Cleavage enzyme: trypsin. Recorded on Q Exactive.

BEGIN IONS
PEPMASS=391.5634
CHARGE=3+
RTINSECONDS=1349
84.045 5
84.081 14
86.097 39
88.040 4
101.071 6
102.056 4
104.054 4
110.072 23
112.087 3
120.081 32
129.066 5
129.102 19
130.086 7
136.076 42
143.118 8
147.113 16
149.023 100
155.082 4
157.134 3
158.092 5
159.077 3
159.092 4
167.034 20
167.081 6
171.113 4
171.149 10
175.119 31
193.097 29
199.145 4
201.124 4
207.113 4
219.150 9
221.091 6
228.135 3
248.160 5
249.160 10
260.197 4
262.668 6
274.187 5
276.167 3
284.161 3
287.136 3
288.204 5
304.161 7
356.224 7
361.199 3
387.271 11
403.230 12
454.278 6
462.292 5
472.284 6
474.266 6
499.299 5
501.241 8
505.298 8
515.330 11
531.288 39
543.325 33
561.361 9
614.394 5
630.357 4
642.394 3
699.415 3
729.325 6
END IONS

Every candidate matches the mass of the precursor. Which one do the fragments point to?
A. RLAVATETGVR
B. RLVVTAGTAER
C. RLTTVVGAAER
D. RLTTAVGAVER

(D)
b and y ions matched: 2 for A, 2 for B, 3 for C and 10 for D.

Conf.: 0.99
Annotation: y1 (175.12) | y2 (304.16) | y3 (403.23) | y4 (474.27) | y5 (531.29) | y6 (630.36) | b4 (472.28) | b5 (543.33) | b6 (642.39) | b7 (699.42) | y1-17 (158.09) | y2-17 (287.14) | b4-18 (454.28) | b4-17^2 (228.14) | a5 (515.33) | a6 (614.39) | immonium E-18 (84.05) | immonium L/I (86.10) | immonium E (102.06) | immonium R-17 (112.09)